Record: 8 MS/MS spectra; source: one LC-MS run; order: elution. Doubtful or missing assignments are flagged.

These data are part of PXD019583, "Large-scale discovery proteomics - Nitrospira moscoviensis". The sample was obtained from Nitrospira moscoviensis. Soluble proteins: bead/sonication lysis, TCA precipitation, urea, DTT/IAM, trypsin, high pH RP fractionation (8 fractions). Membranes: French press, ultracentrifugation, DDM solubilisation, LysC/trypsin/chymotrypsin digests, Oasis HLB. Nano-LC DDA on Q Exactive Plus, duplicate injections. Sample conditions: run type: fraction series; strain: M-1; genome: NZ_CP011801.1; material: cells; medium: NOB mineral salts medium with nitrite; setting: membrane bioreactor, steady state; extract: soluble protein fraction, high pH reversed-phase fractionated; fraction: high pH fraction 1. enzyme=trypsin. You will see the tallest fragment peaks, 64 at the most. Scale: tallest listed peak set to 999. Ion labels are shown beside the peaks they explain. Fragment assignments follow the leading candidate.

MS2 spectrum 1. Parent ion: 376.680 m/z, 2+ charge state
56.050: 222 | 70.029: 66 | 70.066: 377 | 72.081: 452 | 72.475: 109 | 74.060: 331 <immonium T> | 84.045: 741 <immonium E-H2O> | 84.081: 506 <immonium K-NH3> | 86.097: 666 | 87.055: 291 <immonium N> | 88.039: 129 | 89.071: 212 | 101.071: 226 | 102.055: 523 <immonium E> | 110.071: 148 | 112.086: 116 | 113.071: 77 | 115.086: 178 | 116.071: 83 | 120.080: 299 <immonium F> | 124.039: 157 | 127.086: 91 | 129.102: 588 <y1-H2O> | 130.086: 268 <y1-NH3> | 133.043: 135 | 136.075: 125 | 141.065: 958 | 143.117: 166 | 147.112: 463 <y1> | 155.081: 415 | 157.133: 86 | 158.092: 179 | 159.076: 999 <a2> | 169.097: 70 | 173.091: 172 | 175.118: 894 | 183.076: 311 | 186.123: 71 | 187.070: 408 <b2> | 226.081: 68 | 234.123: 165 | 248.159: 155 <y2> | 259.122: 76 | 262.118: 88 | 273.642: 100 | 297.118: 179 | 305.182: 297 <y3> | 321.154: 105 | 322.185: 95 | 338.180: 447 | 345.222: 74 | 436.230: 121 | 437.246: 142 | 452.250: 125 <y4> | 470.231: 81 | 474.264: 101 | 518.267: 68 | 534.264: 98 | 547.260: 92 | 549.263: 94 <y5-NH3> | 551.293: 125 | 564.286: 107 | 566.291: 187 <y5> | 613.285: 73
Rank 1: GENFGTK [strong]
Chemical formula: C32H49N9O12; Bonds covered: 5 of 6

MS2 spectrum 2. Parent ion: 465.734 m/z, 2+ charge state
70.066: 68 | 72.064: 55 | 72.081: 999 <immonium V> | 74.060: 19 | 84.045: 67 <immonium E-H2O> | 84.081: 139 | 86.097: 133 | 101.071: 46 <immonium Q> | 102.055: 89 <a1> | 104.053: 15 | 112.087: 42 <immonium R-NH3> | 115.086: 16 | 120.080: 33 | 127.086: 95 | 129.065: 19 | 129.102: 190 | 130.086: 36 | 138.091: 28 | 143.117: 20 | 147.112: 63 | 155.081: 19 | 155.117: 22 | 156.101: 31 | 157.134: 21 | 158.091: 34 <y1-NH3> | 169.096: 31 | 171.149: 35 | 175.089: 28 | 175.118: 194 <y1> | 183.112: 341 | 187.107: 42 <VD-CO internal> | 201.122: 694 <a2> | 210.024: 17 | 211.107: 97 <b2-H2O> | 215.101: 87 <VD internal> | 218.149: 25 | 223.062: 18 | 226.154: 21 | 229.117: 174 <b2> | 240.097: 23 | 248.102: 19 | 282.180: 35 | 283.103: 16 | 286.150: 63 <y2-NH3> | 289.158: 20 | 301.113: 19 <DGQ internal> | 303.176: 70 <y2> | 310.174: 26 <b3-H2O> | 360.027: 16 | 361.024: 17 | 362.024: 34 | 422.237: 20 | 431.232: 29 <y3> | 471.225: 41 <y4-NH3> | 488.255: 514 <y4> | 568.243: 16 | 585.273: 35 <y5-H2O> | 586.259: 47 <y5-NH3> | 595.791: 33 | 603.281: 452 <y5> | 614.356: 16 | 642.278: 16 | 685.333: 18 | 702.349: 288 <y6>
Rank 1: EVVDGQQR [very strong]
Chemical formula: C37H63N13O15; Bonds covered: 6 of 7

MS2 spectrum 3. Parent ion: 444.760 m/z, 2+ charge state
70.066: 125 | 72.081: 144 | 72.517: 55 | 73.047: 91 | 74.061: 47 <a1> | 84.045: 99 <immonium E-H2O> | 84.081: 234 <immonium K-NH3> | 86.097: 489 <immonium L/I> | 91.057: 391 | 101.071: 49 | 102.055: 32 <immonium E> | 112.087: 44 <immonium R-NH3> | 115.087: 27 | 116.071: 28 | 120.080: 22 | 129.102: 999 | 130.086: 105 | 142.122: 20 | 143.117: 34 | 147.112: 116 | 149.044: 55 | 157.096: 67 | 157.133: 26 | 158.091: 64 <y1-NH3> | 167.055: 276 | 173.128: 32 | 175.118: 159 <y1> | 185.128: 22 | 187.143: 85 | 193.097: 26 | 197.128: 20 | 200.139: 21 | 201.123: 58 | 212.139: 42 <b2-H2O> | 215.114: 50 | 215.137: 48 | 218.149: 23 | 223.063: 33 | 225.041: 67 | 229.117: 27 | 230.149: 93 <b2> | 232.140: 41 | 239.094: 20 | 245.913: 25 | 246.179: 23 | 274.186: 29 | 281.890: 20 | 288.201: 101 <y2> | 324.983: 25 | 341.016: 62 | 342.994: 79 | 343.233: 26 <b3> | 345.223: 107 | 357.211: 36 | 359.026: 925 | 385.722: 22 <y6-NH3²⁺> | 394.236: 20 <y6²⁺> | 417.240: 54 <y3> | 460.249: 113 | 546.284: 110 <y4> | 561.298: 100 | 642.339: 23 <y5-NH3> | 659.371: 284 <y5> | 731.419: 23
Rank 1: TKIEELR [strong]
Chemical formula: C38H69N11O13; Bonds covered: 6 of 6

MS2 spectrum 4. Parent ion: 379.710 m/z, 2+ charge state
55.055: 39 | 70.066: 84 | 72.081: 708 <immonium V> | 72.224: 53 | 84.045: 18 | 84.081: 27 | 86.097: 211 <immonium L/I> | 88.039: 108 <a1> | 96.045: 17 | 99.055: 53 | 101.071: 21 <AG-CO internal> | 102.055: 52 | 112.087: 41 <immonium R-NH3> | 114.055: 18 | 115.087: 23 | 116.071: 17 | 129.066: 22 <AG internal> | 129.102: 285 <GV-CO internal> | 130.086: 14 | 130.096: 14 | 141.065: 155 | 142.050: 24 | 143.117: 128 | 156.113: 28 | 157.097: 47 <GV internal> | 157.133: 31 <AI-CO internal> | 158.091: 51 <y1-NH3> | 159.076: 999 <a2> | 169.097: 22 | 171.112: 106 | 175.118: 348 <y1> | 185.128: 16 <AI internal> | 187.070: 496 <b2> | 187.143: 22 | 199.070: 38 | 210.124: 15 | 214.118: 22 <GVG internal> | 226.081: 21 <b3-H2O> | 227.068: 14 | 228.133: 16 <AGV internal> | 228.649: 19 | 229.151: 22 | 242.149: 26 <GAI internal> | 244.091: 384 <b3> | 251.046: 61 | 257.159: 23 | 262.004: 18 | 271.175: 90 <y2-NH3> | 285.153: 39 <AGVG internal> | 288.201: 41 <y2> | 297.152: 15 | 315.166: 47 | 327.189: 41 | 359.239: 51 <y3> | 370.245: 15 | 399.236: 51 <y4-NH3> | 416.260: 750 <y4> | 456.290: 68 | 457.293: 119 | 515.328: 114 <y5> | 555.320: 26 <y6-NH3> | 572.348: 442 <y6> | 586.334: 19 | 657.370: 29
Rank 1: DAGVGAIR [strong]
Chemical formula: C31H55N11O11; Bonds covered: 6 of 7

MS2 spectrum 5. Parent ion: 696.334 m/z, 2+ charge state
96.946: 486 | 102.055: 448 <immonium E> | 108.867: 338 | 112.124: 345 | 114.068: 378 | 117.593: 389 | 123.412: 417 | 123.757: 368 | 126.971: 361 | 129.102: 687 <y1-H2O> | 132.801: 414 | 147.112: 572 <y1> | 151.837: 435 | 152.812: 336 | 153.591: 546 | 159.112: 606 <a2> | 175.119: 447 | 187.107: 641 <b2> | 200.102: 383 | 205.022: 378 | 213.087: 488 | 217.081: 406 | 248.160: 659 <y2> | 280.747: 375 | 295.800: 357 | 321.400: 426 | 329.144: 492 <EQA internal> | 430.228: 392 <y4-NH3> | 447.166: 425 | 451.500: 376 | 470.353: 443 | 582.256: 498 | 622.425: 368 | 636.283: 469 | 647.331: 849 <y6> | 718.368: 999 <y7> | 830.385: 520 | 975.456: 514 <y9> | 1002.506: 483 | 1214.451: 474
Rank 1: VSETEQAAEQATK [strong]
Chemical formula: C56H94N16O25; Bonds covered: 6 of 12

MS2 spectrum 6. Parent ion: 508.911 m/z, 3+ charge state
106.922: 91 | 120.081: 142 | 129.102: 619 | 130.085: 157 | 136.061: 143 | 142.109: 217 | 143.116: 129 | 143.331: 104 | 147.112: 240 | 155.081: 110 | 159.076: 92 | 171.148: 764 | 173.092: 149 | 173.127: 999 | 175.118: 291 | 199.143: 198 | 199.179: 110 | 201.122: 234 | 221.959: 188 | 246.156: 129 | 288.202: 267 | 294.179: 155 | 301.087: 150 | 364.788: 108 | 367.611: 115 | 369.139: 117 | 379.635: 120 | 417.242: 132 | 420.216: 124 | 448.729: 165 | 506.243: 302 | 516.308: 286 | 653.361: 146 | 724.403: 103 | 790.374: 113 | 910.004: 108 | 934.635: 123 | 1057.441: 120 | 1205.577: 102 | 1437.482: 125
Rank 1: not identified

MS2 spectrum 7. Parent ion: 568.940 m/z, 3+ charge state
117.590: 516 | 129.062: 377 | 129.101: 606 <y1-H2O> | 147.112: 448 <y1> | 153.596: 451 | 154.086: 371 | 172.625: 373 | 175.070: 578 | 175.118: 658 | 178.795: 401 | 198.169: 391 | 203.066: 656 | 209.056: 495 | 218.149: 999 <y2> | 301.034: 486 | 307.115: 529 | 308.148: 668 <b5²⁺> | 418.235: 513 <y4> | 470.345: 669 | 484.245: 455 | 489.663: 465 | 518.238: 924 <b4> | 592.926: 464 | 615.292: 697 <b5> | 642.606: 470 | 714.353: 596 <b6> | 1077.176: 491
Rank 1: MRTEPVSDEELAEAK [strong]
Chemical formula: C70H117N19O28S; Bonds covered: 6 of 14

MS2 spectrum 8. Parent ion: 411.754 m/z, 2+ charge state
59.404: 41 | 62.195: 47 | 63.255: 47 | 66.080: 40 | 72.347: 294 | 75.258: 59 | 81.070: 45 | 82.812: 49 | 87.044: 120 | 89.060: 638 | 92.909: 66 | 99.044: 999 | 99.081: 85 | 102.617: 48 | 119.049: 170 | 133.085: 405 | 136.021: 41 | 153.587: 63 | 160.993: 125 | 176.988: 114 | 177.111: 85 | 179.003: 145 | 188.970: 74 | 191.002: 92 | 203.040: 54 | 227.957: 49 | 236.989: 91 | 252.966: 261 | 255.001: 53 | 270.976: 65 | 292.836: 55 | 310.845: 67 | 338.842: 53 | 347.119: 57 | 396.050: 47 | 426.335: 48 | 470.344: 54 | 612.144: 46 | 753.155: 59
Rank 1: unidentified